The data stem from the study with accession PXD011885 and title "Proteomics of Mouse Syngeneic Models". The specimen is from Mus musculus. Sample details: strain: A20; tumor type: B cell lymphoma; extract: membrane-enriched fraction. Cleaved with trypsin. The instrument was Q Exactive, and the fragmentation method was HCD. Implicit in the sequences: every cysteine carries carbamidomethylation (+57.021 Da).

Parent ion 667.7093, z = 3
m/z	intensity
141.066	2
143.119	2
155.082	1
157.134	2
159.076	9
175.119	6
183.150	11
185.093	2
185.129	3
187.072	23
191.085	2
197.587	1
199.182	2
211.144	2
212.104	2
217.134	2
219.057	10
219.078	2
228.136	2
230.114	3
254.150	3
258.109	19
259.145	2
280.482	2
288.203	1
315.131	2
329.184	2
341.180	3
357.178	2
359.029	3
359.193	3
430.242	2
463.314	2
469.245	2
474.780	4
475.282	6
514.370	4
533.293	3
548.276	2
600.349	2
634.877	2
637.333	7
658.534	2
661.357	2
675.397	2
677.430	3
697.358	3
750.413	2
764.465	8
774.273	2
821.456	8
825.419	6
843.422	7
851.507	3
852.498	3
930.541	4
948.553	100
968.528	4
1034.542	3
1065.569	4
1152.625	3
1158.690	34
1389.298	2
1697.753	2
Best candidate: GEAVGSITQPLPSSYLIIR - 99%
PTMs: none | Elemental formula: C90H149N23O28 | Theoretical neutral mass: 2000.0942 Da | Precursor error: +5.9 ppm | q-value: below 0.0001 | Taxon: Mus musculus | Neutral mass: 2000.106 Da
Fragment ions:
- 175.119: y1 +R
- 288.203: y2 +I
- 514.370: y4 +LI
- 677.430: y5 +Y
- 764.465: y6 +S
- 851.507: y7 +S
- 948.553: y8 +P
- 474.780: y8++
- 1158.690: y10 +PL
- 187.072: b2 +GE
- 258.109: b3 +A
- 357.178: b4 +V
- 843.422: b9
- 930.541: y8-H2O
- 634.877: y11-H2O++
- 697.358: b8-H2O
- 825.419: b9-H2O
- 159.076: a2
- 230.114: a3
- 329.184: a4
- 183.150: int. PL-CO
- 185.093: int. PS
- 211.144: int. PL
- 228.136: int. AVG
- 359.193: int. GSIT
- 548.276: int. PSSYL
- 661.357: int. PSSYLI